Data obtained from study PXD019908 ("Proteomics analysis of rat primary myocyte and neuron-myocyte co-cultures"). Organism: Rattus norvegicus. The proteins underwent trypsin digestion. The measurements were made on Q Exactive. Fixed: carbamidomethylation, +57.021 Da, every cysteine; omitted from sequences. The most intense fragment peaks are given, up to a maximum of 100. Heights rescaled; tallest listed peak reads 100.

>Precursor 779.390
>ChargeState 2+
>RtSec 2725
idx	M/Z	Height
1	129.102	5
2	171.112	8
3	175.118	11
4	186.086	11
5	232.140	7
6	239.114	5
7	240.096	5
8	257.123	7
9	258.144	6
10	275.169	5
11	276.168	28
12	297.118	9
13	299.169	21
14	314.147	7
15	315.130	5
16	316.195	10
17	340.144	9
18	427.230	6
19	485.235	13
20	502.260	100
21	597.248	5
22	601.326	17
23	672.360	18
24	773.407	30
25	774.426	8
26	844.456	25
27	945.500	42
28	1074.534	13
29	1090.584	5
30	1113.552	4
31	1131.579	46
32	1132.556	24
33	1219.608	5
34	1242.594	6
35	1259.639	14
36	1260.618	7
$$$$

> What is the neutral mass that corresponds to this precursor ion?
The value is 1556.765 Da, the product of (m/z − 1.00728) and 2.

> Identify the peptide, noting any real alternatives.
LGQQGETATAVPETR
Certainty: 90%
Other contenders: n/a

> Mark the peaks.
171.112 b2, 175.118 y1, 186.086 GQ internal, 257.123 QQ internal, 276.168 y2, 297.118 QGE-H2O internal, 299.169 b3, 314.147 GQQ internal, 315.130 QGE internal, 427.230 b4, 485.235 y4-NH3, 502.260 y4, 601.326 y5, 672.360 y6, 773.407 y7, 844.456 y8, 945.500 y9, 1074.534 y10, 1113.552 y11-H2O, 1131.579 y11, 1242.594 y12-NH3, 1259.639 y12

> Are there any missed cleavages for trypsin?
No, none.

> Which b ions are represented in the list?
b2, b3 and b4.